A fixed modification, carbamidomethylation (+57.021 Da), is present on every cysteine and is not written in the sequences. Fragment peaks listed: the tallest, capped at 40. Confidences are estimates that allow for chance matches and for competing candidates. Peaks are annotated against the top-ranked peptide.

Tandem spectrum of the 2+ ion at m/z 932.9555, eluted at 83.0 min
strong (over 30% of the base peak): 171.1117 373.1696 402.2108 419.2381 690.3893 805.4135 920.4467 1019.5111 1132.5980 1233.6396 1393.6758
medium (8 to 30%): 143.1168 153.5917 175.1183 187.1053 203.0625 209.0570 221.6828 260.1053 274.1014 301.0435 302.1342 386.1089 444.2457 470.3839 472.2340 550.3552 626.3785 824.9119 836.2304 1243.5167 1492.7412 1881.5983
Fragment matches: 175.1183 is y1, 419.2381 is y3, 690.3893 is y6, 805.4135 is y7, 920.4467 is y8, 1019.5111 is y9, 1132.5980 is y10, 1233.6396 is y11, 1393.6758 is y12, 1492.7412 is y13, 171.1117 is b2, 373.1696 is b4, 472.2340 is b5, 402.2108 is y3-NH3, 143.1168 is a2, 444.2457 is a5, 260.1053 is internal VC, 274.1014 is internal ASD, 302.1342 is internal SDV
Interpretation: VASDVCTIVDDGTLPFR (99%)
Monoisotopic mass: 1863.9037 Da; Intensity explained: 81%; Bonds covered: 11 of 16; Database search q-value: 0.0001; Taxon: Nitrospira moscoviensis; Measured neutral mass: 1863.896 Da; Stretches of unproven order: V1-A2, S3-D4, G12-L14, P15-F16

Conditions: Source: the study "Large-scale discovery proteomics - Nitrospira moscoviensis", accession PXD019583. Organism: Nitrospira moscoviensis. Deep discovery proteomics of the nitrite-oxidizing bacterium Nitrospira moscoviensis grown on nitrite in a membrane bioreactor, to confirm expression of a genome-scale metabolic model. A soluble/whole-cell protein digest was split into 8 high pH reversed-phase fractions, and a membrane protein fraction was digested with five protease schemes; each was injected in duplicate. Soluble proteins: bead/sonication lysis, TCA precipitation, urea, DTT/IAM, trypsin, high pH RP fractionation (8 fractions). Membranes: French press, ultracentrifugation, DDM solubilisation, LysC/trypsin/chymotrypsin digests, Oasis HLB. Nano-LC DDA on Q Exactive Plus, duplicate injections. The proteins underwent trypsin digestion.